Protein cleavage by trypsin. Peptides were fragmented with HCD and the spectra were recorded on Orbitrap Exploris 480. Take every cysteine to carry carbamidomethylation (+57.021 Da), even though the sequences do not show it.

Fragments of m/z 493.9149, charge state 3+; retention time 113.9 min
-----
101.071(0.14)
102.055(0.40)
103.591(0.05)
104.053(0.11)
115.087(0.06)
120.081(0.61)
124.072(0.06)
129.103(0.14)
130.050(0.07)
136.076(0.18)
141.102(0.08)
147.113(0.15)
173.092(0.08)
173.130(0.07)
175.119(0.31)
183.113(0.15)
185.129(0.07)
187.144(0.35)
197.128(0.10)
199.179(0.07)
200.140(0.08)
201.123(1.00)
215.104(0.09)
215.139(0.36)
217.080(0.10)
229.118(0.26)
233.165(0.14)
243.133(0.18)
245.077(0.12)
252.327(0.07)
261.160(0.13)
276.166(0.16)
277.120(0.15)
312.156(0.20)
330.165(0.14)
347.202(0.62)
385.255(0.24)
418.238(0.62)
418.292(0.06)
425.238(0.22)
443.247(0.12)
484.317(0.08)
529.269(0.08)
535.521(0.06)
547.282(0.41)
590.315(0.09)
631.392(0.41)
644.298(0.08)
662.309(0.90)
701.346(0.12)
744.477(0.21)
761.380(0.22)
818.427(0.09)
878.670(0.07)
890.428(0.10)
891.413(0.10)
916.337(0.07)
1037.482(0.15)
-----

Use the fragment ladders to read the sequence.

Precursor m/z 493.9149, charge 3+, neutral mass 1478.723 Da.

y ions: C-terminus first, starting mass water plus a proton (19.018):
y1 175.119: +156.101 = R
y2 276.166: +101.047 = T
y3 347.202: +71.036 = A
y4 418.238: +71.036 = A
y5 547.282: +129.044 = E
y6 662.309: +115.027 = D
y7 761.380: +99.071 = V
y8 890.428: +129.048 = E
y9 1037.482: +147.054 = F
Final y -> MH+: 442.25 = an unresolved gap

Start at 1.007 (a proton) and follow the b series from the N-terminus:
b2 229.118: +228.111 = tentatively D + L/I, or E + V, or M + P, order unknown
b3 330.165: +101.047 = T
b4 443.247: +113.082 = L/I
b5 590.315: +147.068 = F
b7 818.427: +228.112 = tentatively D + L/I, or E + V, or M + P, order unknown

What the steps support is <228.111>TLFEVDEAATR; they leave the rest open. Any L could be I.

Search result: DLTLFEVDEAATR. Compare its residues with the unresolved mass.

228.111: DL, 228.111 by calculation
Peptide mass: 1478.725 Da (calculated).

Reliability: almost certain
Marked peaks:
* 102.055 = imm(E)
* 120.081 = imm(F)
* 173.092 = AT internal
* 175.119 = y1
* 187.144 = LT-CO internal
* 197.128 = LT-H2O internal
* 201.123 = a2
* 215.104 = VD internal
* 215.139 = LT internal
* 217.080 = DE-CO internal
* 229.118 = b2
* 233.165 = LF-CO internal
* 245.077 = DE internal
* 261.160 = LF internal
* 276.166 = y2
* 277.120 = FE internal
* 312.156 = b3-H2O
* 330.165 = b3
* 347.202 = y3
* 418.238 = y4
* 425.238 = b4-H2O
* 443.247 = b4
* 529.269 = y5-H2O
* 547.282 = y5
* 590.315 = b5
* 644.298 = y6-H2O
* 662.309 = y6
* 701.346 = b6-H2O
* 761.380 = y7
* 818.427 = b7
* 890.428 = y8
* 1037.482 = y9